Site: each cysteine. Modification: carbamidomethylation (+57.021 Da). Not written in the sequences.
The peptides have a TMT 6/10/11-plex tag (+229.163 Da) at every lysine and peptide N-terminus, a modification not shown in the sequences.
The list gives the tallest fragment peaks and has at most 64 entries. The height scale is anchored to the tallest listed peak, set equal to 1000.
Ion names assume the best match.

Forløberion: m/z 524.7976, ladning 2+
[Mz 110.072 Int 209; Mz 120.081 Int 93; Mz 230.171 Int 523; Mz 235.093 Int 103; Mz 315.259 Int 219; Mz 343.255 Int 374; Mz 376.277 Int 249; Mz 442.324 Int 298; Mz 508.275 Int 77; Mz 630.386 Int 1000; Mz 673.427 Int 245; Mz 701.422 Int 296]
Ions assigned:
- 235.093: y2
- 343.255: b1
- 442.324: b2
- 630.386: b4
- 701.422: b5
- 315.259: a1
- 673.427: a5
- 230.171: cleaved tag
Possible sequences: {"IVMGAITD": "99%"}
Elemental formula: C43[13C]4H82N9[15N]O14S; Precursor error: -2.9 ppm; Cleavages seen: 5 of 7; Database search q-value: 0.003; Protein match: Hemoglobin, alpha adult 2 isoform X1 (hbaa2, A0AC58IQ12); Location: 95-102; Organism: Danio rerio; Termini: one end was not made by the enzyme

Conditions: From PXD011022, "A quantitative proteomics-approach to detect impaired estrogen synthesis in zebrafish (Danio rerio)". Taxon: Danio rerio. Sample conditions: material: liver; time: 21 days exposure. The enzyme used for digestion was trypsin. The instrument in this experiment was Q Exactive.